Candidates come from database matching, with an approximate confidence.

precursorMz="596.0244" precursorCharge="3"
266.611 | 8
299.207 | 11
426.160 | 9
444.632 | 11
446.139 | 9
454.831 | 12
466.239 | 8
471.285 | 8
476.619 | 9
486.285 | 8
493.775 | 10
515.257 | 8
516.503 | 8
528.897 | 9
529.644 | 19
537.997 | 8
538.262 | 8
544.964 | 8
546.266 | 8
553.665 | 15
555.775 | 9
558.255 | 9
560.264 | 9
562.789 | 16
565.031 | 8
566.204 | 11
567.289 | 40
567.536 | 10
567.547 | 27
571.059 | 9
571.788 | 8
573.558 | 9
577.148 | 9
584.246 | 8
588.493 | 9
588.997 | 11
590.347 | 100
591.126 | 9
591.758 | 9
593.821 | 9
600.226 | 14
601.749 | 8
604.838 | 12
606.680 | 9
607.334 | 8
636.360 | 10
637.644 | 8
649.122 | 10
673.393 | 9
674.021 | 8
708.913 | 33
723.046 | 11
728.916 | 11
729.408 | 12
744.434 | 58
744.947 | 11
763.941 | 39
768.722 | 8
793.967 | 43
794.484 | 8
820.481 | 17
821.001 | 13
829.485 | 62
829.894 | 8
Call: KAVAASKERSGVSLAALK
ID confidence: near certain
Mods: none
Share of listed intensity explained: 43%
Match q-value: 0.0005
Residues whose order the peaks leave open: S6-R9, S10-S13, L14-A16
Identified fragments: y13²⁺ = 673.393; y14²⁺ = 708.913; y15²⁺ = 744.434; y16²⁺ = 793.967; y16³⁺ = 529.644; y17²⁺ = 829.485; b3 = 299.207; b9²⁺ = 471.285; b13²⁺ = 636.360; b16²⁺ = 763.941; b17²⁺ = 820.481; precursor-NH3³⁺ = 590.347

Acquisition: Sample origin: Mus musculus. The sample: material: cerebellum; extract: endogenous peptide extract. The peptides were measured without protease digestion. Spectra from timsTOF HT.